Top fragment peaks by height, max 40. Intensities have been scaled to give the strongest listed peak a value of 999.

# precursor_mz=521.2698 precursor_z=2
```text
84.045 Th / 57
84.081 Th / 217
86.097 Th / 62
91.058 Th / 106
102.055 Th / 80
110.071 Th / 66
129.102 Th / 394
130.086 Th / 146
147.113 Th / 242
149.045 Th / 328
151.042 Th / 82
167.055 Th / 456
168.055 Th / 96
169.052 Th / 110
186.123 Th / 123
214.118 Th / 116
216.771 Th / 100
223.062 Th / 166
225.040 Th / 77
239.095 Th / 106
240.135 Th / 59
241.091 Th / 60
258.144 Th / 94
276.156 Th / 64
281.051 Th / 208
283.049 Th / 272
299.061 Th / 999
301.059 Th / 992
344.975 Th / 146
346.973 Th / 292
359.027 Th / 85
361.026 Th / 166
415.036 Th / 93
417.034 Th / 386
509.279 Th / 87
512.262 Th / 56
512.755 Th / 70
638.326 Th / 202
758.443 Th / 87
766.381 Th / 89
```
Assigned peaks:
147.113  y(1)
276.156  y(2)
509.279  b(4)
638.326  b(5)
766.381  b(6)
129.102  y(1)-H2O
130.086  y(1)-NH3
258.144  y(2)-H2O
84.045  a(1)
512.262  precursor-H2O^2+
512.755  precursor-NH3^2+
84.081  imm. K-NH3
86.097  imm. L/I
102.055  imm. E
Matches: {"[Gln->pyro-Glu]-QRQIEQEK": "very strong"}
PTMs: cyclisation to pyroglutamate on the N-terminus
Molecular formula: C43H72N14O16
Monoisotopic mass: 1040.5251 Da
Precursor error: -0.0 ppm
Share of listed intensity explained: 24%
Cleavages seen: 4 of 7
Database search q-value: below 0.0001
From protein: Serine/arginine repetitive matrix protein 1 (Srrm1, Q52KI8)
Protein's organism: Mus musculus
Neutral mass: 1040.525 Da
Order not shown by the fragments: Q1-I4

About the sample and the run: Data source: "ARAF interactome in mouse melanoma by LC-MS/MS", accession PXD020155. The sample originates from Mus musculus. Sample details: strain: NRAS-mutated mouse melanoma cells; material: cultured melanoma cells; medium: HAM F-12 with 10% fetal bovine serum; extract: anti-ARAF immunoprecipitation, on-bead tryptic digest. The sample was digested using trypsin. Fragmentation by HCD; spectra measured on Q Exactive HF-X.